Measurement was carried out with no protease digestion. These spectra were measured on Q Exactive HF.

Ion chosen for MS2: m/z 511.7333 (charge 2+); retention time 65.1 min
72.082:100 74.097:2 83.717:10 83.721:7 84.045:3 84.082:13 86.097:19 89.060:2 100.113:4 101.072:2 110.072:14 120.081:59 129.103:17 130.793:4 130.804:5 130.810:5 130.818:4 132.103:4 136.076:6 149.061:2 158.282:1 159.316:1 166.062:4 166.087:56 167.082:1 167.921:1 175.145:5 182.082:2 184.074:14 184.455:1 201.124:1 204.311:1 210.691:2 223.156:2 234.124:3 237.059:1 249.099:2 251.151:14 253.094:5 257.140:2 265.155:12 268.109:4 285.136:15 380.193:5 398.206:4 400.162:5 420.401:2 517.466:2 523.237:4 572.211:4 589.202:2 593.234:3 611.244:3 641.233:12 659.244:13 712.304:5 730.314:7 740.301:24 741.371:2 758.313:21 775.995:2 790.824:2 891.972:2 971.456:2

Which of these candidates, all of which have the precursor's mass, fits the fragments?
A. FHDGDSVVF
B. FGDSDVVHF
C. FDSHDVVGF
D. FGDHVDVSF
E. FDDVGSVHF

FHDGDSVVF, option A. Matched b and y ions by option: 7 for A, 1 for B, 1 for C, 1 for D and 1 for E.

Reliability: 99%
Peak assignments:
  72.082 immonium V
  110.072 immonium H
  120.081 immonium F
  166.087 y1+
  253.094 internal-HD
  257.140 a2+
  265.155 y2+
  285.136 b2+
  400.162 b3+
  572.211 b5+
  641.233 b6-H2O+
  659.244 b6+
  730.314 a7+
  740.301 b7-H2O+
  758.313 b7+